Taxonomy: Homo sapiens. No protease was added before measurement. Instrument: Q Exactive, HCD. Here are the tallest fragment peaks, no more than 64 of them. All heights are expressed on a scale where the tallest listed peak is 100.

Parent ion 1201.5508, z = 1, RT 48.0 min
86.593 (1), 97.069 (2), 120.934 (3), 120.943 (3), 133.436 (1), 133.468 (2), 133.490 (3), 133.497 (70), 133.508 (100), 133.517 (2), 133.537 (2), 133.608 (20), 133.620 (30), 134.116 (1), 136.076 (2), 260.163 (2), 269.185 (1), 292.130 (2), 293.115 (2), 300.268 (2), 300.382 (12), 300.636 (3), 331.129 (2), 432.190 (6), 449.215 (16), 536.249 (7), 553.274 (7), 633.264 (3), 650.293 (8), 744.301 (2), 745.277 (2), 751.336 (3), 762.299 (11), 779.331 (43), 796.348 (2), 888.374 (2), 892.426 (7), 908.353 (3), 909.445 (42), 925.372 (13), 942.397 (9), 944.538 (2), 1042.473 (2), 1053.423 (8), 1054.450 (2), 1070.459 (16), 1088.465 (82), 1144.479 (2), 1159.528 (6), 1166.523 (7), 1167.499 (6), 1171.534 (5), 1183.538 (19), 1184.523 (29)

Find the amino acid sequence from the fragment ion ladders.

The precursor at m/z 1201.5508 with charge 1+ has a neutral mass of 1200.544 Da.

Beginning at a proton (1.007), read the b ions from the N-terminus:
b2 293.115: +292.108 = tentatively E + Y, order unknown
b3 449.215: +156.100 = R
b4 536.249: +87.034 = S
b5 650.293: +114.044 = N
b6 779.331: +129.038 = E
b7 942.397: +163.066 = Y
b8 1070.459: +128.062 = Q
End of the b ladder to MH+ - H2O: 113.08 = L/I

Partial sequence: [gap 292.108]RSNEYQL. Leu and Ile weigh the same, so both are written L.

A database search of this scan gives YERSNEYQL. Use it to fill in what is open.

292.108 Da is YE, whose residues add up to 292.106.
The peptide's calculated mass is 1200.541 Da.

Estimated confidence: 0.99
Interpreted peaks:
136.076: imm. Y
260.163: y2
293.115: b2
331.129: internal SNE
449.215: b3
536.249: b4
633.264: b5-17
650.293: b5
751.336: a6
762.299: b6-17
779.331: b6
892.426: y7-17
909.445: y7
925.372: b7-17
942.397: b7
1053.423: b8-17
1070.459: b8
1183.538: parent-18
1184.523: parent-17